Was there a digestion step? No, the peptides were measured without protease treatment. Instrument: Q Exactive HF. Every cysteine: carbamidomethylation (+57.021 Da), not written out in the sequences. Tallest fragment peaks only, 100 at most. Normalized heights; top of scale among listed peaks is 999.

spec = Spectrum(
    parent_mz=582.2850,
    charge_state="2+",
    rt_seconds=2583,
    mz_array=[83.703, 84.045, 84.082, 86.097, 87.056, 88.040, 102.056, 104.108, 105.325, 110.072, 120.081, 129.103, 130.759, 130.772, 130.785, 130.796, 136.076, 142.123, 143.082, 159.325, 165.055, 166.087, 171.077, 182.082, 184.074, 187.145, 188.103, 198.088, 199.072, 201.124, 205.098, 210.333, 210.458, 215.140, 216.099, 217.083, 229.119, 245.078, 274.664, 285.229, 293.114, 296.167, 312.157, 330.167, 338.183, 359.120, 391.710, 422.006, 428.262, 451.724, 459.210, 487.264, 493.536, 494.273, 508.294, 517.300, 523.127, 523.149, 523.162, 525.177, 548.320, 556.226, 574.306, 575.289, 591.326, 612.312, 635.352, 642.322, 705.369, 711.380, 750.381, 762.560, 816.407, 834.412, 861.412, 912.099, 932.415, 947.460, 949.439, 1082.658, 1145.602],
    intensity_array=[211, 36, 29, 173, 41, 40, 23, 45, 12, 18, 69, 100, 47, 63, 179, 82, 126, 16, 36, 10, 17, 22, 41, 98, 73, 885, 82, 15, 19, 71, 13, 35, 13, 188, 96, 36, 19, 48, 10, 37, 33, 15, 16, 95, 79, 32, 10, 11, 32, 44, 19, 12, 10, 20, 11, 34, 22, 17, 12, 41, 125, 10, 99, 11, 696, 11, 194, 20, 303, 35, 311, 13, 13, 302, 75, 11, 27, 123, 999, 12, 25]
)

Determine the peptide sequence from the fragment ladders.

Since the precursor at m/z 582.2850 has charge 2+, its neutral mass is 1162.555 Da.

y series from the C-terminal end, starting value H2O + H+ (19.018):
y1 182.082: +163.064 = Y
y2 338.183: +156.101 = R
y? 494.273: +156.090 = a gap that may be R, or G + V (this step gives no order)
y? 591.326: +97.053 = P
y? 705.369: +114.043 = N
y? 834.412: +129.043 = E
y? 949.439: +115.027 = D
The last y ion falls 214.12 short of MH+, which corresponds to a gap that may be L/I + T (this step gives no order)

b series read N-terminus first; origin at a proton (1.007):
b2 215.140: +214.133 = a gap that may be L/I + T (this step gives no order)
b3 330.167: +115.027 = D
b4 459.210: +129.043 = E

So far the sequence reads {214.133}DENP{156.090}RY, with masses in place of the unread parts.

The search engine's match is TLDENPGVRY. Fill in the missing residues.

214.133: TL, 214.132 by calculation
156.090: GV, 156.090 by calculation
The whole peptide comes to 1162.562 Da, against 1162.555 measured.

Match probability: 90%
Matched peaks:
mz,ion
84.045,imm E-H2O
86.097,imm L/I
87.056,imm N
88.040,imm D
102.056,imm E
136.076,imm Y
182.082,y1
187.145,a2
201.124,LD-CO internal
215.140,b2
217.083,DE-CO internal
229.119,LD internal
245.078,DE internal
296.167,y5^2+
312.157,b3-H2O
330.167,b3
338.183,y2
359.120,DEN internal
459.210,b4
494.273,y4
556.226,b5-NH3
591.326,y5
705.369,y6
816.407,y7-H2O
834.412,y7
932.415,y8-NH3
949.439,y8